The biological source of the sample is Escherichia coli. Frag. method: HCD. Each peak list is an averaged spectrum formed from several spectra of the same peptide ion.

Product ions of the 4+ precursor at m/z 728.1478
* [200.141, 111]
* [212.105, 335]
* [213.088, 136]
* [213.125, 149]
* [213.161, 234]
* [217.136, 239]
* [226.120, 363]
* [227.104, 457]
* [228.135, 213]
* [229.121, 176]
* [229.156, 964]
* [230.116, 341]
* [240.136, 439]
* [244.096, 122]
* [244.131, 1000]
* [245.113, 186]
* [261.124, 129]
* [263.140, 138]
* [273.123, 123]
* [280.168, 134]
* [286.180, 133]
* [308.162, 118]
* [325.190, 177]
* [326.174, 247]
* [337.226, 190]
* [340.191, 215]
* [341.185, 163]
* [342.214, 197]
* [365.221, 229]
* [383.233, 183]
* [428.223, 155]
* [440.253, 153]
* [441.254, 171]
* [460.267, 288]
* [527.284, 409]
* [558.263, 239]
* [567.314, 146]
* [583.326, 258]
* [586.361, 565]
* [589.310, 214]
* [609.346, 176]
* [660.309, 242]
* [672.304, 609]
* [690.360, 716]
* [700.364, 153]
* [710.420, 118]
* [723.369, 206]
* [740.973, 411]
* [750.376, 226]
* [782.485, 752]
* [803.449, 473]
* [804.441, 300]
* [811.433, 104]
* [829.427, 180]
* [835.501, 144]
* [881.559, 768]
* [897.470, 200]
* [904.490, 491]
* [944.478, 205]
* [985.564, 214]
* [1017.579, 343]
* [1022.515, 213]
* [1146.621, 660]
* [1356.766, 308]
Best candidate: KSLGSLPVVPLSMEN[Deamidated]PIELTLTEWVR - 90%
Theoretical neutral mass: 2908.5620 Da | Share of listed intensity explained: 38% | Source protein: Recombination-associated protein RdgC (rdgC, P36767)
Fragment annotation:
228.135  b5-H2O++
326.174  int N[Deamidated]PI
340.191  int PIE
342.214  b7++
383.233  b8-NH3++
460.267  y3+
558.263  int PLSME
586.361  b6+
589.310  y4+
690.360  y5+
782.485  b8+
803.449  y6+
804.441  y6+ isotope
881.559  b9+
904.490  y7+
1017.579  y8+
1146.621  y9+
1356.766  y11+